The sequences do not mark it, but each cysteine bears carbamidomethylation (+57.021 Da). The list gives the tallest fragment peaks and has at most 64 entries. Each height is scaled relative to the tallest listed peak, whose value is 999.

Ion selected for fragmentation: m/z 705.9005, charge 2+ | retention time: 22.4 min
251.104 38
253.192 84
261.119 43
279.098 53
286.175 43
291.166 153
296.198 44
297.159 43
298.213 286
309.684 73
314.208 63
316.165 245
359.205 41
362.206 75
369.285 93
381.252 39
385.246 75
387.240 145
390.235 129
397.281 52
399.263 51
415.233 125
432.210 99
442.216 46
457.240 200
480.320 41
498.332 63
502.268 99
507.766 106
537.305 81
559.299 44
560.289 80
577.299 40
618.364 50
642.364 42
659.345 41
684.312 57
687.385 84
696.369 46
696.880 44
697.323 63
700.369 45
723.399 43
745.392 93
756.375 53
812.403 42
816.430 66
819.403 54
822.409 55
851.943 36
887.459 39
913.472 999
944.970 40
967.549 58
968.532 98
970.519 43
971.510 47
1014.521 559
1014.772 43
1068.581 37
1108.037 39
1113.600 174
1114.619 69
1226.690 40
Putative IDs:
#1 LALVTPAGEVTPSR - very strong
Molecular formula: C62H107N17O20 | Theoretical neutral mass: 1409.7878 Da | Mass error: -1.0 ppm | Explained intensity: 49% | Cleavages seen: 7 of 13 | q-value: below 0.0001
Fragment assignments:
| m/z | ion |
|---|---|
| 913.47 | y9 |
| 1014.52 | y10 |
| 298.21 | b3 |
| 457.24 | y9^2 |
| 1113.60 | y11 |
| 507.77 | y10^2 |
| 745.39 | y7 |
| 369.29 | a4 |
| 385.25 | ALVT internal |
| 816.43 | y8 |
| 498.33 | b5 |
| 314.21 | LVT internal |
| 397.28 | b4 |
| 296.20 | LVT-18 internal |
| 480.32 | b5-18 |
| 359.21 | y3 |
| 1226.69 | y12 |

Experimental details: The sample material stems from Myxococcus xanthus. Experimental condition: material: cells; treatment: biotin 100 µM and cephalexin 35 µg/ml; time: 4 h; medium: 1% CTT liquid medium; extract: streptavidin enrichment of biotinylated proteins, on-bead tryptic digest. Proteins were subjected to digestion with trypsin. Instrument: Orbitrap Exploris 480, HCD.